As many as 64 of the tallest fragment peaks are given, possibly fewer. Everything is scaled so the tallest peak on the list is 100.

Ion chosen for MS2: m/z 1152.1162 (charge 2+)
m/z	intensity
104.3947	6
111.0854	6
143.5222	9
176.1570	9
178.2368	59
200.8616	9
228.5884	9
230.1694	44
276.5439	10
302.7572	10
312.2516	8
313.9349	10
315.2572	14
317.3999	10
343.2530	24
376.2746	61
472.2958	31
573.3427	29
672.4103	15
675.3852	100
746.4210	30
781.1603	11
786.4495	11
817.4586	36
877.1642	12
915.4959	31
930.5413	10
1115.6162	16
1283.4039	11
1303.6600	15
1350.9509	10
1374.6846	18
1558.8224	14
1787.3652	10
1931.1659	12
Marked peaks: 675.3852 y4, 376.2746 y1, 230.1694 cleaved tag, 817.4586 y6, 472.2958 b2, 915.4959 b6, 746.4210 y5, 573.3427 b3, 343.2530 b1, 1115.6162 y9, 672.4103 b4, 315.2572 a1, 786.4495 b5, 930.5413 y7
Match: (tmt)-IETVNESWNALAAPSDK(tmt) (almost certain, 99%)
Modifications: a TMT 6/10/11-plex tag on the N-terminus and a TMT 6/10/11-plex tag on K17; Calculated mass: 2302.2211 Da; Share of listed intensity explained: 63%; Backbone bonds with an ion: 12 of 16; Protein match: Iron-responsive element-binding protein 1 (ACO1, A0ABI7X6T6); Protein positions: 649-665; Taxon: Felis catus; Order not shown by the fragments: S7-W8, N9-A10, P14-D16

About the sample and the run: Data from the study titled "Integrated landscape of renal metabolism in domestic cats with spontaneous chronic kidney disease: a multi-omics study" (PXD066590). The sample is from Felis catus. Sample details: material: kidney cortex. The digestion used trypsin. Measurements were performed with Orbitrap Fusion Lumos as the instrument.